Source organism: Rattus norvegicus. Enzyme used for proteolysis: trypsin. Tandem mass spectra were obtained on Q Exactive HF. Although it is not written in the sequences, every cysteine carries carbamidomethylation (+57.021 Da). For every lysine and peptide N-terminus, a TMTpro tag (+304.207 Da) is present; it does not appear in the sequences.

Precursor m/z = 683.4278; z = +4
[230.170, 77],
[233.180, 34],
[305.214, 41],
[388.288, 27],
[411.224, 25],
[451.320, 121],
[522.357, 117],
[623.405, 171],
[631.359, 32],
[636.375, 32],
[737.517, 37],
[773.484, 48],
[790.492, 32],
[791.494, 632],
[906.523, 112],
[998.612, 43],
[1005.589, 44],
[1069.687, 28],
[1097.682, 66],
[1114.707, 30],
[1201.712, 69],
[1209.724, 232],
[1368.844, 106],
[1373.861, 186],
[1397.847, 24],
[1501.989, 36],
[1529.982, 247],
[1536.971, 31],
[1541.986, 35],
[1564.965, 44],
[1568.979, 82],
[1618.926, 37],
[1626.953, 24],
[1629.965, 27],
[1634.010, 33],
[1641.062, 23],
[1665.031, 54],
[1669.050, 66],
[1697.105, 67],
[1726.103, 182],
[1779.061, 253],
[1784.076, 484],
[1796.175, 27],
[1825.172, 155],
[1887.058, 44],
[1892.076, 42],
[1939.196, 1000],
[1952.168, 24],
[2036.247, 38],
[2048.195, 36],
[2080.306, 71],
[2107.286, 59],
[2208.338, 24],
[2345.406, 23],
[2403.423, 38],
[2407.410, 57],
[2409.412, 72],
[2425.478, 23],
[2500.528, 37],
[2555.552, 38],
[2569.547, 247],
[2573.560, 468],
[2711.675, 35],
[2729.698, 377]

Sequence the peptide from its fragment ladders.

The precursor at m/z 683.4278 with charge 4+ has a neutral mass of 2729.682 Da.

y series from the C-terminal end, starting value H2O + H+ (19.018):
y1 451.320: +432.302 = K(+304.21)
y2 522.357: +71.037 = A
y3 623.405: +101.048 = T
y5 791.494: +168.089 = a gap that could be A + P
y6 906.523: +115.029 = D
y7 1005.589: +99.066 = V
y9 1201.712: +196.123 = a gap that could be P + V
y10 1634.010: +432.298 = K(+304.21)
Whole peptide (MH+) minus the last y ion: 1096.68 = an unresolved gap

With a proton (1.007) as the starting point, the b ladder from the N-terminus reads:
b1 737.517: +736.510 = K(+304.21) with the terminal +304.21
b? 998.612: +261.095 = a gap that could be C(+57.02) + T, or F + N, or M(+15.99) + N
b? 1097.682: +99.070 = V
b? 1529.982: +432.300 = K(+304.21)
b? 1726.103: +196.121 = a gap that could be P + V
b? 1825.172: +99.069 = V

Partial sequence: K[gap 261.095]VK[gap 196.121]VD[gap 168.089]TAK.

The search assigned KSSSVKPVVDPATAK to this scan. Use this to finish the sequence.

- SSS: calculated 261.096, observed 261.095
- PV: calculated 196.121, observed 196.121
- PA: calculated 168.090, observed 168.089
Calculated mass 2729.680 Da; observed 2729.682 Da.

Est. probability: 99%
Interpreted peaks: 791.494 = y5, 1529.982 = b6, 1726.103 = b8, 623.405 = y3, 1825.172 = b9, 451.320 = y1, 522.357 = y2, 906.523 = y6, 1201.712 = y9, 1097.682 = b5, 773.484 = y5-H2O, 1005.589 = y7, 998.612 = b4, 305.214 = whole tag, 737.517 = b1, 1501.989 = a6, 1634.010 = y10, 1069.687 = a5, 411.224 = PVVD internal